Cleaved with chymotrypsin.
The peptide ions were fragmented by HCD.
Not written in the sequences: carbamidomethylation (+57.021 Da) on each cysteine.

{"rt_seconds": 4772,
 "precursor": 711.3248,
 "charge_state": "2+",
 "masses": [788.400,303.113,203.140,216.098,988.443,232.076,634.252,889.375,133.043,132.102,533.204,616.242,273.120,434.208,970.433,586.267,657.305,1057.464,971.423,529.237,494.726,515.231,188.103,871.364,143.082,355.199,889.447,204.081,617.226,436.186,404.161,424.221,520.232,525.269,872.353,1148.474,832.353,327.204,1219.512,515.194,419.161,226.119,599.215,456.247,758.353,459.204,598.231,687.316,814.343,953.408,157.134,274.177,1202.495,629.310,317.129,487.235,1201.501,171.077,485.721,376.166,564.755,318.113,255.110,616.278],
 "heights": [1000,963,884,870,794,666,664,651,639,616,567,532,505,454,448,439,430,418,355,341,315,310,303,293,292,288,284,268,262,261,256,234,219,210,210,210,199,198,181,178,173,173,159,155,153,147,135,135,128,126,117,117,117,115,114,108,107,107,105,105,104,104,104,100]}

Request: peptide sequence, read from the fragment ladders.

The precursor's neutral mass is 1420.635 Da, given m/z 711.3248 and charge 2+.

Take water plus a proton (19.018) as the start and read the y series from the C-terminus:
y1 132.102: +113.084 = L/I
y2 203.140: +71.038 = A
y3 274.177: +71.037 = A
y4 434.208: +160.031 = C(+57.02)
y ion 788.400: +354.192 = a gap, not read here
y ion 889.447: +101.047 = T
Difference between MH+ and the last y ion: 532.20 = a gap, not read here

With a proton (1.007) as the starting point, the b ladder from the N-terminus reads:
b2 216.098: +215.091 = a gap (could be N + T, or Q + S, in either order)
b3 273.120: +57.022 = G
b4 404.161: +131.041 = M
b5 533.204: +129.043 = E
b6 634.252: +101.048 = T
b8 832.353: +198.101 = a gap (could be P + T, in either order)
b9 889.375: +57.022 = G
b10 988.443: +99.068 = V
b11 1148.474: +160.031 = C(+57.02)
b12 1219.512: +71.038 = A
From the end of the b ladder to the whole peptide (MH+, less water): 184.12 = a gap (could be A + L/I, in either order)

Partial sequence: (215.091 Da)GMET(198.101 Da)GVCAAL. I and L are not distinguished.

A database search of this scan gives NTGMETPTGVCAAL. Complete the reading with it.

215.091: NT, 215.091 by calculation
198.101: PT, 198.100 by calculation
Peptide mass: 1420.633 Da (calculated).

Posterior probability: 99%
Interpreted peaks: y1 at 132.102, C(cam) immonium at 133.043, internal AA at 143.082, a2 at 188.103, y2 at 203.140, internal CA-CO at 204.081, b2 at 216.098, internal CA at 232.076, b3-H2O at 255.110, b3 at 273.120, y3 at 274.177, internal CAA at 303.113, internal GVC at 317.129, internal GME at 318.113, internal PTGV at 355.199, a4 at 376.166, b4 at 404.161, internal TGME at 419.161, y4 at 434.208, b5-H2O at 515.194, internal PTGVC at 515.231, b5 at 533.204, internal PTGVCA at 586.267, b6-H2O at 616.242, b6-NH3 at 617.226, b6 at 634.252, y8 at 788.400, b8-H2O at 814.343, b8 at 832.353, b9-H2O at 871.364, b9-NH3 at 872.353, b9 at 889.375, y9 at 889.447, b10-H2O at 970.433, b10-NH3 at 971.423, b10 at 988.443, b11 at 1148.474, b12-H2O at 1201.501, b12-NH3 at 1202.495, b12 at 1219.512